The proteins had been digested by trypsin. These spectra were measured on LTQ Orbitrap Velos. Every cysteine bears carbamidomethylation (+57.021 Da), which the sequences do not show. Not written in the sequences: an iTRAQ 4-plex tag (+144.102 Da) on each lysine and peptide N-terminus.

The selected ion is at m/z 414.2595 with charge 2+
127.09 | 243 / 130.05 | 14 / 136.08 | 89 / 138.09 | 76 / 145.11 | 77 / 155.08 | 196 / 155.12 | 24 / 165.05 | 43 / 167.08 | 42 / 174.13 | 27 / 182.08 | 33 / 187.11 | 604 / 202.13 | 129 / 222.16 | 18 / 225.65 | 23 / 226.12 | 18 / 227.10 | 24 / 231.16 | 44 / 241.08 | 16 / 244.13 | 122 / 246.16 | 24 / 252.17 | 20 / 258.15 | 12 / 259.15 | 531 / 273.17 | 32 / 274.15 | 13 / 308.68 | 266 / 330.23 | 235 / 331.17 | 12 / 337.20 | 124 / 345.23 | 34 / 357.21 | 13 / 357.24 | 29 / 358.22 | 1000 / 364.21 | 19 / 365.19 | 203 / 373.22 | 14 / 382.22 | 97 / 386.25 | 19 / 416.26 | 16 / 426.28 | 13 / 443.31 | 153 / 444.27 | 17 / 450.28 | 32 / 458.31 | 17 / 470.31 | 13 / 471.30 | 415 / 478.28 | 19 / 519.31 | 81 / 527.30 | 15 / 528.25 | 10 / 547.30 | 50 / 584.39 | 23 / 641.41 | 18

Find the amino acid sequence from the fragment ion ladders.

The neutral mass of the precursor (m/z 414.2595, 2+) is 826.504 Da.

y series, read from the C-terminus, beginning at water plus a proton (19.018):
y2 187.11: +168.09 = a gap, perhaps A + P
y3 244.13: +57.02 = G
y4 357.21: +113.08 = L/I
Delta (MH+ - last y): 470.30 = residues not identified by this step

b ladder (N-terminus first), start = proton (1.007):
b1 259.15: +258.14 = N with the terminal +144.10
b2 358.22: +99.07 = V
b3 471.30: +113.08 = L/I
b4 584.39: +113.09 = L/I
b5 641.41: +57.02 = G
MH+ - H2O - last b ion: 168.09 = a gap, perhaps A + P

Sequence with mass gaps: NVLLG(168.09 Da). Mass does not tell L from I, so L stands for either.

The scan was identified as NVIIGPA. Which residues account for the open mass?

The gap of 168.09 is PA, calculated 168.090.
Total: 826.503 Da calculated, 826.504 Da from the precursor.

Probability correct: 95%
Peak identities: int GP-CO at 127.09, intact tag at 145.11, int GP at 155.08, y2 at 187.11, y3-H2O at 226.12, a1 at 231.16, y3 at 244.13, b1 at 259.15, a2 at 330.23, y4 at 357.21, b2 at 358.22, a3 at 443.31, b3 at 471.30, b4 at 584.39, b5 at 641.41